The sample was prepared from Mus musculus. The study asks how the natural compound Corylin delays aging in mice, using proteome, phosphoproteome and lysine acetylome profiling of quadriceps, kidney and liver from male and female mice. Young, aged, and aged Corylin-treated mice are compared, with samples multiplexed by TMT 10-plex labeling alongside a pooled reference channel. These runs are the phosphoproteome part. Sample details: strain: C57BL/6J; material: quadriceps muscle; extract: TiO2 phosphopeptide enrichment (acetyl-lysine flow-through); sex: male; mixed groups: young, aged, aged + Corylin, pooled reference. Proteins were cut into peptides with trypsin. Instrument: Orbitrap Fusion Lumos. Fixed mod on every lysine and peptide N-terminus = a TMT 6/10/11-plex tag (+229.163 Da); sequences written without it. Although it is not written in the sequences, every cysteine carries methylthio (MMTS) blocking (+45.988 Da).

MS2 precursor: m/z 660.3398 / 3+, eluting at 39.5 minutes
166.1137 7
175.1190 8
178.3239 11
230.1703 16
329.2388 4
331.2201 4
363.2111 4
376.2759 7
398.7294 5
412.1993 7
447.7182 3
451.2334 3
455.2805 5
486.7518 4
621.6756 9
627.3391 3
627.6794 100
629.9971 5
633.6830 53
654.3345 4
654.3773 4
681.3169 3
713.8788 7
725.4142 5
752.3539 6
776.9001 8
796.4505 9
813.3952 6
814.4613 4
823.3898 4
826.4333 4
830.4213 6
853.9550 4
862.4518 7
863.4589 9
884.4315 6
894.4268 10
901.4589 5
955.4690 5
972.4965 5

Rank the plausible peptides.
VGS[Phospho]AGAAALAAGGAGGAERR, firm

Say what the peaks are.
175.1190 y1+
331.2201 y2+
166.1137 y2++
830.4213 y9+
901.4589 y10+
451.2334 y10++
972.4965 y11+
486.7518 y11++
713.8788 y17++
329.2388 b1+
681.3169 b5+
752.3539 b6+
823.3898 b7+
894.4268 b8+
813.3952 y9-NH3+
884.4315 y10-NH3+
955.4690 y11-NH3+
776.9001 y19-H3PO4++
455.2805 b3-H3PO4+
654.3773 b6-H3PO4+
725.4142 b7-H3PO4+
796.4505 b8-H3PO4+
853.9550 b19-H3PO4++
627.6794 precursor-H3PO4+++
654.3345 precursor-H2O+++
230.1703 tag ion